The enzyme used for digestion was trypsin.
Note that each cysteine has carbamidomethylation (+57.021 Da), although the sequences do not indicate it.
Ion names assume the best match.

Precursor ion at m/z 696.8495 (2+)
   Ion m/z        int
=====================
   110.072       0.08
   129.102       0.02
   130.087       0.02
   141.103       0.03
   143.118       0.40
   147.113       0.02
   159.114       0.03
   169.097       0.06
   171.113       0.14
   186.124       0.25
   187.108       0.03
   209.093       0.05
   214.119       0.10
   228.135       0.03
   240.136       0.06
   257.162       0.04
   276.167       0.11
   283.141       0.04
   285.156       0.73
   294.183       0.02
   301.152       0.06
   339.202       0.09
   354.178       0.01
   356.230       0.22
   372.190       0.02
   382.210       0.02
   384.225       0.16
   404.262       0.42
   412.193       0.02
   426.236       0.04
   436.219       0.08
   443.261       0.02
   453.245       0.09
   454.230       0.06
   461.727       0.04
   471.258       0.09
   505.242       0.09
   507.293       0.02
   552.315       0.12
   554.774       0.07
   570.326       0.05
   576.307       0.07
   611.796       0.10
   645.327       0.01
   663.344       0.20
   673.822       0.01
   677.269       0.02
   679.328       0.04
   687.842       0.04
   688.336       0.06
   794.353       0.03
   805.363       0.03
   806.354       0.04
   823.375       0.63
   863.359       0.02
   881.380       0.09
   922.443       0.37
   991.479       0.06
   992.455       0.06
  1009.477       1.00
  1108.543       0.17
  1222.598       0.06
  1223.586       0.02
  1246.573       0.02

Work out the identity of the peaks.
129.10 y1-H2O, 130.09 y1-NH3, 143.12 a2, 147.11 y1, 159.11 int. VS-CO, 169.10 int. VS-H2O, 171.11 b2, 186.12 int. NV-CO, 187.11 int. VS, 214.12 int. NV, 228.14 int. LN, 257.16 a3, 283.14 int. NVS-H2O, 285.16 b3, 301.15 int. NVS, 356.23 a4, 384.23 b4, 404.26 y3, 412.19 y7²⁺, 443.26 a5, 453.25 b5-H2O, 454.23 b5-NH3, 461.73 y8²⁺, 471.26 b5, 505.24 y9²⁺, 552.32 b6-H2O, 554.77 y10²⁺, 570.33 b6, 576.31 y5, 611.80 y11²⁺, 645.33 y6-H2O, 663.34 y6, 687.84 parent-H2O²⁺, 688.34 parent-NH3²⁺, 805.36 y7-H2O, 806.35 y7-NH3, 823.38 y7, 922.44 y8, 992.46 y9-NH3, 1009.48 y9, 1108.54 y10, 1222.60 y11

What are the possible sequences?
GLNVSVCSGDTRK, 99%

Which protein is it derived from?
DUF1104 domain-containing protein (HPATCC43504_00918, A0AAD1DAZ3, Helicobacter pylori), residues 112 to 124 (shared; other genes: 25).